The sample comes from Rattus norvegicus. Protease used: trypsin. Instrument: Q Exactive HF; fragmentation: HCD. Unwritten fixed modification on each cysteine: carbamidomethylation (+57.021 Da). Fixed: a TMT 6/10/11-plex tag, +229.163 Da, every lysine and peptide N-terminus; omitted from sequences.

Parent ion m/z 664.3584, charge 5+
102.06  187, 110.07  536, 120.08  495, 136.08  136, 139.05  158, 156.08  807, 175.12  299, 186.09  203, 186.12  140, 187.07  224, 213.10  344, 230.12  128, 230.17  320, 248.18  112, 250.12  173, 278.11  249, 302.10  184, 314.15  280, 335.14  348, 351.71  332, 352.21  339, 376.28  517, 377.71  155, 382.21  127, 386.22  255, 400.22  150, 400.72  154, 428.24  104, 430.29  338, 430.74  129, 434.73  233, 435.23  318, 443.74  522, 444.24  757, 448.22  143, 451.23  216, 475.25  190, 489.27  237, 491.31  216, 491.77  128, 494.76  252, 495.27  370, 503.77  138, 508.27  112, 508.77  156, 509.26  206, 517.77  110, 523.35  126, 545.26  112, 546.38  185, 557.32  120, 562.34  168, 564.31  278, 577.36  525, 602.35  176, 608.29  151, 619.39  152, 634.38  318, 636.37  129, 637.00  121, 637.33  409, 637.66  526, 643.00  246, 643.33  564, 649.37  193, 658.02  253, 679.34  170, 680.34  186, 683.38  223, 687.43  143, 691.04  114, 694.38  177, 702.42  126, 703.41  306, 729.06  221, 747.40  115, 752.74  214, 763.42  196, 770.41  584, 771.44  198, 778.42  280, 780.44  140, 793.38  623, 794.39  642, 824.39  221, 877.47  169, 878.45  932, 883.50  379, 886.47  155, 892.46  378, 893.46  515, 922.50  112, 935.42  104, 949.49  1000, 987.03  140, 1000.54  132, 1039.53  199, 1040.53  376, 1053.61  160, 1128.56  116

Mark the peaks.
y1 +H	156.08
y2 +G	213.10
y3 +T	314.15
y9	824.39
y11++ +HQ	545.26
y15++	886.47
y17+++ +SI	658.02
y18+++ +V	691.04
y19+++ +N	729.06
y20+++ +A	752.74
b2 +SI	430.29
b3 +F	577.36
b4 +G	634.38
b5 +E	763.42
b6 +D	878.45
b7 +A	949.49
b21+++	883.50
y10-NH3	935.42
y15-H2O++	877.47
internal GED	302.10
internal SIEK	687.43
imm(E)	102.06
imm(H)	110.07
imm(F)	120.08
whole tag	230.17

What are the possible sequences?
SIFGEDALANVSIEKPVHQGPDAAVTGH
Match probability: 0.99

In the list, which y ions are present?
y1, y2, y3, y9, y11, y15, y17, y18, y19 and y20.